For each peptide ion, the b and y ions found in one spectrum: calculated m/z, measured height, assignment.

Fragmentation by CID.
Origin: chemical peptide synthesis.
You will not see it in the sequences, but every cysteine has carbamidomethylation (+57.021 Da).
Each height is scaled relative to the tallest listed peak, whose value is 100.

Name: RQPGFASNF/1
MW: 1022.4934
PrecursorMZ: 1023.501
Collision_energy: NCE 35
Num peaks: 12
285.167 3 b2
367.161 3 y3
438.198 3 y4
439.241 10 b4
585.267 2 y5
586.310 15 b5
642.288 4 y6
657.347 13 b6
739.341 100 y7
744.379 26 b7
858.422 99 b8
867.400 18 y8

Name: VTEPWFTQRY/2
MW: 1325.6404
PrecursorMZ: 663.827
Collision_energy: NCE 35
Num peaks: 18
201.123 2 b2
330.166 5 b3
338.182 8 y2
450.722 7 y6²⁺
466.241 11 y3
499.248 86 y7²⁺
563.769 16 y8²⁺
567.289 31 y4
573.291 23 b9²⁺
613.298 5 b5
614.293 7 y9²⁺
714.357 24 y5
760.366 8 b6
861.414 2 b7
900.436 6 y6
989.473 2 b8
997.489 100 y7
1126.532 12 y8

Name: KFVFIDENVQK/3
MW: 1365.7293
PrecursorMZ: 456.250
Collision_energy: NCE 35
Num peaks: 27
147.113 17 y1
244.645 3 y4²⁺
261.657 6 b4²⁺
275.171 9 y2
276.171 4 b2
309.166 8 y5²⁺
318.199 33 b5²⁺
366.680 62 y6²⁺
374.240 10 y3
375.239 34 b3
423.222 14 y7²⁺
440.234 27 b7²⁺
488.283 27 y4
496.756 5 y8²⁺
497.256 15 b8²⁺
522.307 100 b4
546.790 17 b9²⁺
610.819 68 b10²⁺
617.325 45 y5
619.824 5 y10²⁺
635.392 44 b5
732.352 68 y6
750.419 9 b6
845.436 1 y7
879.461 1 b7
993.504 1 b8
1092.572 3 b9

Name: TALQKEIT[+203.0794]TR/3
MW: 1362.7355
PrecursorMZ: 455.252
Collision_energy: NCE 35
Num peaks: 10
173.092 8 b2
286.176 3 b3
336.190 1 b6²⁺
392.732 2 b7²⁺
475.761 3 y6²⁺
539.791 10 y7²⁺
580.294 18 y3
596.333 100 y8²⁺
631.851 3 y9²⁺
671.372 1 b6